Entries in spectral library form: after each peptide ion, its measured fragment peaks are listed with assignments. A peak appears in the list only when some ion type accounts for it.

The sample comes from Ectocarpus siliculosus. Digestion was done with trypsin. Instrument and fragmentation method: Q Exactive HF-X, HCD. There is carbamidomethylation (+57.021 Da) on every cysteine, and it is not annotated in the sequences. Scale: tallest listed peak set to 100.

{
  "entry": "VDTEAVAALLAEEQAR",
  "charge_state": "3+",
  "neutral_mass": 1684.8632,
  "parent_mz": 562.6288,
  "mz": [157.134,173.093,175.119,185.129,187.108,199.180,201.087,215.103,217.082,227.175,231.098,242.150,246.157,256.166,302.135,313.188,357.184,374.215,401.204,417.161,498.218,503.257,516.229,597.283,614.293,615.295,632.300,686.330,703.336,739.360,757.372,816.420,852.439,870.459,929.504,1000.543,1071.577],
  "intensity": [7,4,14,6,7,4,7,13,3,3,5,4,8,3,8,3,4,13,4,8,7,29,9,4,5,9,52,14,100,8,17,43,6,5,9,6,7],
  "ion": ["internal AL-CO","internal EA-CO","y1","internal AL","a2","internal LL-CO","internal EA","b2","internal DT","internal LL","internal TE","internal AVA","y2","internal AAL","internal TEA","internal AVAA","y3-NH3","y3","internal TEAV","internal DTEA","b5-H2O","y4","b5","b6-H2O","y5-H2O","b6","y5","b7","y6","b8-H2O","b8","y7","b9-H2O","b9","y8","y9","y10"]
}
Est. probability: 99%

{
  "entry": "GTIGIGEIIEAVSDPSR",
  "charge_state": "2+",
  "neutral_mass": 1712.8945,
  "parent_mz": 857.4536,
  "mz": [175.119,254.150,311.170,329.181,341.192,359.203,424.255,561.261,660.327,731.372,860.406,973.497,1086.584,1215.612,1272.642,1442.729],
  "intensity": [49,15,23,45,16,79,16,25,17,24,37,54,33,14,100,16],
  "ion": ["y1","b3-H2O","b4-H2O","b4","y3-H2O","y3","b5-H2O","y5","y6","y7","y8","y9","y10","y11","y12","y14"]
}
Est. probability: 98%

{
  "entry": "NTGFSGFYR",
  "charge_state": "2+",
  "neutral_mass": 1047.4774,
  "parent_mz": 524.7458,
  "mz": [74.061,87.056,120.081,136.076,175.119,188.103,216.098,467.730,542.275,629.306,776.376,833.396],
  "intensity": [19,17,100,96,57,45,53,13,32,63,30,81],
  "ion": ["immonium T","a1","immonium F","immonium Y","y1","a2","b2","y8(2+)","y4","y5","y6","y7"]
}
Est. probability: 99%

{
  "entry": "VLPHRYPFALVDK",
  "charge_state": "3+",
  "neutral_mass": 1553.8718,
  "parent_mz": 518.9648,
  "mz": [120.081,129.103,130.087,136.076,147.113,185.165,213.160,262.140,361.208,415.897,448.247,541.300,545.332,623.341,671.867,1081.599],
  "intensity": [25,36,22,20,34,100,23,41,15,10,62,9,8,32,88,11],
  "ion": ["immonium F","y1-H2O","y1-NH3","immonium Y","y1","a2","b2","y2","y3","y10(3+)","y11(3+)","b9(2+)","y5","y10(2+)","y11(2+)","b9"]
}
Est. probability: 99%

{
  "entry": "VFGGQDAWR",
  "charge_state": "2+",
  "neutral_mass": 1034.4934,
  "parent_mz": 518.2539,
  "mz": [72.081,84.045,101.072,120.081,159.092,175.119,177.102,205.097,219.149,247.144,361.198,432.235,468.723,547.262,732.342,772.339,789.364,936.431],
  "intensity": [53,7,5,100,3,18,5,8,76,16,4,16,6,9,11,3,88,16],
  "ion": ["immonium V","immonium Q-NH3","immonium Q","immonium F","immonium W","y1","internal FG-CO","internal FG","a2","b2","y2","y3","y8(2+)","y4","y6","y7-NH3","y7","y8"]
}
Est. probability: 99%